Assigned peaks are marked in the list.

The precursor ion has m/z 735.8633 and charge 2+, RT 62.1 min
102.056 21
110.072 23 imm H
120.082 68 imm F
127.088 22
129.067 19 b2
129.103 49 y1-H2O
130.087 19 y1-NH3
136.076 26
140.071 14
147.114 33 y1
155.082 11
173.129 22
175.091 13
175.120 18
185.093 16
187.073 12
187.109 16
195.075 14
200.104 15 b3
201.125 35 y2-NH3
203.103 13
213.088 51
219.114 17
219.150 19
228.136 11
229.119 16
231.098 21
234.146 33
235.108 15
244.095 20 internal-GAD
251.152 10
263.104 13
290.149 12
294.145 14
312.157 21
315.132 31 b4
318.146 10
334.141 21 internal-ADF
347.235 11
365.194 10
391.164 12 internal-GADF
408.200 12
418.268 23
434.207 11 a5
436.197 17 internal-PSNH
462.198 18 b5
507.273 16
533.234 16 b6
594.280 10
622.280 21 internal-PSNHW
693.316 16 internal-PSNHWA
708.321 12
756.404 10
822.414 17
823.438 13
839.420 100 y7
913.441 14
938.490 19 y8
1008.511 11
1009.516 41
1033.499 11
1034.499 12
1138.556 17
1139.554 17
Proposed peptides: {"AGADFAVPSNHWAK": "confident"}
PTMs: none
Mass error: +4.7 ppm
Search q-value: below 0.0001
Protein match: Mis12p (MIS12, A0A1D8PRL4)
Location: 866-879
Order not shown by the fragments: A1-G2, P8-A13

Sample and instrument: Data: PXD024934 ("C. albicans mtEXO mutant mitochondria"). Sample species: Candida albicans. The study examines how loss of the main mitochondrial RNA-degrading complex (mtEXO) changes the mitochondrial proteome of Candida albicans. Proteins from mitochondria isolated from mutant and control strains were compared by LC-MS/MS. Experimental condition: material: isolated mitochondria; extract: FASP trypsin digest. Digestion was done with trypsin. The fragmentation method was HCD, and the measurements were made on LTQ Orbitrap Elite.